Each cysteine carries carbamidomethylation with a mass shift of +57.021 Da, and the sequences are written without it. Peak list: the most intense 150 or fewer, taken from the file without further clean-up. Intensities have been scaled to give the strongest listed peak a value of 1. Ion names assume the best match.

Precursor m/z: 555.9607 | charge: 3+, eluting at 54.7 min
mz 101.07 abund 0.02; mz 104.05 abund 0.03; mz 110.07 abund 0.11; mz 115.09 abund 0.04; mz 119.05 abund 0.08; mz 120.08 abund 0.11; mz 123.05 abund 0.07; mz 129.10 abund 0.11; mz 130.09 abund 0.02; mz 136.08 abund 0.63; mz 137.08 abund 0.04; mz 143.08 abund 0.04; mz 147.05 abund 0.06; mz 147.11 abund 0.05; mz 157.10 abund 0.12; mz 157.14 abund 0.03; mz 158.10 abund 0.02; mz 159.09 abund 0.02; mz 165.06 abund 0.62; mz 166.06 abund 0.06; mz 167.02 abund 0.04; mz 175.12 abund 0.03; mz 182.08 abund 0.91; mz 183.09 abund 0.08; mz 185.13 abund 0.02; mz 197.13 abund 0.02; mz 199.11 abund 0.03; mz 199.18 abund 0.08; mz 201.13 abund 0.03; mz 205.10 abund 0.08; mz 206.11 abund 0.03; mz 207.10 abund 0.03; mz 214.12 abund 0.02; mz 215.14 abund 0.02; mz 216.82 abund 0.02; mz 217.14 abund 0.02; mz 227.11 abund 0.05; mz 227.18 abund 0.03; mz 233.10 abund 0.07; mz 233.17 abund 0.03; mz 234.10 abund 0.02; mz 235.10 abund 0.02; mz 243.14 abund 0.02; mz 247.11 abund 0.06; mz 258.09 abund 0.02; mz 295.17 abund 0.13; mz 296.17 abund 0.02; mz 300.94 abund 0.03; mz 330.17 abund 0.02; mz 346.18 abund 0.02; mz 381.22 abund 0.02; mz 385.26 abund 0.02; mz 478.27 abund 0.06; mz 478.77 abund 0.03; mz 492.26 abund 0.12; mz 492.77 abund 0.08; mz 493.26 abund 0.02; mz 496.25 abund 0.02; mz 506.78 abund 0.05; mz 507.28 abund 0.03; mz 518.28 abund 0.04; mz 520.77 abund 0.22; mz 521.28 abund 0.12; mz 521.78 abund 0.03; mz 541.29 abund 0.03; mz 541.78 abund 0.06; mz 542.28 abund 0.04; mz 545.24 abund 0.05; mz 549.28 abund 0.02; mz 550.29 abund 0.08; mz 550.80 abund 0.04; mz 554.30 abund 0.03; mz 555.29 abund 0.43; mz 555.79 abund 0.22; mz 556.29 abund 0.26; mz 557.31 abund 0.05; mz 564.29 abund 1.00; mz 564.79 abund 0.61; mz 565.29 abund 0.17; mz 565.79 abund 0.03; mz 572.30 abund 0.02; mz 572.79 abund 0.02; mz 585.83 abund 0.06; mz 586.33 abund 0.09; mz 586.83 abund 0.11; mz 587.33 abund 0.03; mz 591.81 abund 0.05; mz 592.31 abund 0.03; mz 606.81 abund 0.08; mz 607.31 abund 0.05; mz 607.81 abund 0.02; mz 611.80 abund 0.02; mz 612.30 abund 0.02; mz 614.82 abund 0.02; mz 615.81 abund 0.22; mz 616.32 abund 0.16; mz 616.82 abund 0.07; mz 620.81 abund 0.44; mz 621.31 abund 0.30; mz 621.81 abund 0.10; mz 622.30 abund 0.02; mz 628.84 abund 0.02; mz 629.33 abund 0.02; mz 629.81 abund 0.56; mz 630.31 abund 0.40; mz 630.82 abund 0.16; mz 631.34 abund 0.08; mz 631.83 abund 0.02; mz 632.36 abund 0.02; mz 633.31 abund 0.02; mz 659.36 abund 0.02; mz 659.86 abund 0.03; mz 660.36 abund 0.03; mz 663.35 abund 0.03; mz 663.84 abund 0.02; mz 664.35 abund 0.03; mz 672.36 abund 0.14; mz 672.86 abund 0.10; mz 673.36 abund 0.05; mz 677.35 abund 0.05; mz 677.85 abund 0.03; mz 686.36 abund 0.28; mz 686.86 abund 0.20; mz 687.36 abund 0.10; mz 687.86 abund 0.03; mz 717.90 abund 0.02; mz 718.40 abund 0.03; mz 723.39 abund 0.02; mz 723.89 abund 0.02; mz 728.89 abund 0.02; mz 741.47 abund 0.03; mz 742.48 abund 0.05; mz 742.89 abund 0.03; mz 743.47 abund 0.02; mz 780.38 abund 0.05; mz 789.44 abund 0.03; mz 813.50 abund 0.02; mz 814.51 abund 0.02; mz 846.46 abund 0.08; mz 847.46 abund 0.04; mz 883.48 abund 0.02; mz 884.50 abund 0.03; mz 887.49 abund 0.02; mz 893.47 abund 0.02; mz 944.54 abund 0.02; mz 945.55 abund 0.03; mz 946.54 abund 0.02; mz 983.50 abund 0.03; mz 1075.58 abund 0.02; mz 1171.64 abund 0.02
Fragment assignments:
y1 +Y	182.08
y2 +L	295.17
b4	518.28
b6 +LS	718.40
b7 +A	789.44
b8 +G	846.46
b9^2 +H	492.26
b10^2 +G	520.77
b11^2 +S	564.29
b12^2 +M	629.81
b13^2 +L	686.36
b12-H2O^2	620.81
b13-H2O^2	677.35
internal LL-CO	199.18
internal LS	201.13
internal LL	227.18
immonium M	104.05
immonium H	110.07
immonium F	120.08
immonium Y	136.08
immonium Y 13C	137.08
y1 13C	183.09
y2 13C	296.17
b9^2 13C	492.77
b10^2 13C	521.28
b10^2 13C2	521.78
b11^2 13C	564.79
b11^2 13C2	565.29
b11^2 13C3	565.79
b12-H2O^2 13C	621.31
b12-H2O^2 13C2	621.81
b12^2 13C	630.31
b12^2 13C2	630.82
b13-H2O^2 13C	677.85
b13^2 13C	686.86
b13^2 13C2	687.36
b13^2 13C3	687.86
b8 13C	847.46
Interpretation: DRFVLSAGHGSMLLY (very high)
Modifications: none; Formula: C75H116N20O21S; Precursor error: +15.5 ppm; Share of listed intensity explained: 56%; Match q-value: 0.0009; Observed mass: 1664.860 Da; Specificity: one end was not made by the enzyme; Residues whose order the peaks leave open: D1-V4, L5-S6

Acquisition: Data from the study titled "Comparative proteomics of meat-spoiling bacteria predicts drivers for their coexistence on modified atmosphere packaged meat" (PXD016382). Sample conditions: material: bacterial cells; medium: meat simulation medium; time: exponential growth phase. Digestion: trypsin. The instrument was Q Exactive HF-X, and the fragmentation method was HCD.